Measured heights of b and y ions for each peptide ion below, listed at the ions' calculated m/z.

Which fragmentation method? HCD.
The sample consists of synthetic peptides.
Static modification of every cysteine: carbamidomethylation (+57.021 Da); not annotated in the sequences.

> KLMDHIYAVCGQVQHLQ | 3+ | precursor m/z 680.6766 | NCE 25
147.076 999 y1+
260.160 300 y2+
369.702 122 b6++
397.219 222 y3+
405.217 67 y7++
451.234 278 b7++
485.232 511 y8++
486.752 888 b8++
525.278 255 y4+
534.766 144 y9++
536.286 788 b9++
570.285 89 y10++
616.302 644 b10++
624.346 255 y5+
625.313 189 b5+
644.812 133 b11++
708.842 278 b12++
738.397 266 b6+
752.405 89 y6+
758.376 222 b13++
809.426 755 y7+
822.405 133 b14++
890.935 511 b15++
899.922 78 y15++
901.460 89 b7+
947.477 588 b16++
956.464 178 y16++
969.457 688 y8+
972.497 278 b8+
1068.526 144 y9+
1071.566 333 b9+
1139.563 133 y10+
1231.596 55 b10+

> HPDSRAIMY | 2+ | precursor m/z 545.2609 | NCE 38
182.081 260 y1+
235.119 240 b2+
297.143 20 b5++
313.122 60 y2+
332.662 30 b6++
389.204 40 b7++
454.724 80 b8++
476.731 30 y8++
653.344 20 y5+
664.316 20 b6+
740.376 929 y6+
777.400 30 b7+
855.403 250 y7+
952.456 999 y8+

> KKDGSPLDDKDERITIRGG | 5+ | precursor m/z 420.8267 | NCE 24
129.102 40 b2++
258.642 30 b5++
307.169 20 b6++
363.711 20 b7++
382.219 70 y10+++
386.743 10 y7++
400.535 20 b11+++
420.562 999 y11+++
421.224 879 b8++
451.264 250 y8++
458.904 70 y12+++
478.738 20 b9++
496.599 90 y13+++
508.778 200 y9++
516.278 30 b5+
528.950 440 y14+++
557.960 10 y15+++
572.825 30 y10++
630.339 20 y11++
687.852 50 y12++
744.394 20 y13++

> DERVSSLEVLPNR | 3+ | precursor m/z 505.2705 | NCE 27
175.119 50 y1+
193.611 90 y3++
250.153 60 y4++
289.162 20 y2+
386.215 999 y3+
394.201 20 b7++
458.722 80 b8++
499.299 340 y4+
508.256 30 b9++
587.278 30 b5+
598.367 340 y5+
674.310 190 b6+
727.410 160 y6+
787.394 210 b7+
916.437 450 b8+
1015.505 260 b9+
1128.589 20 b10+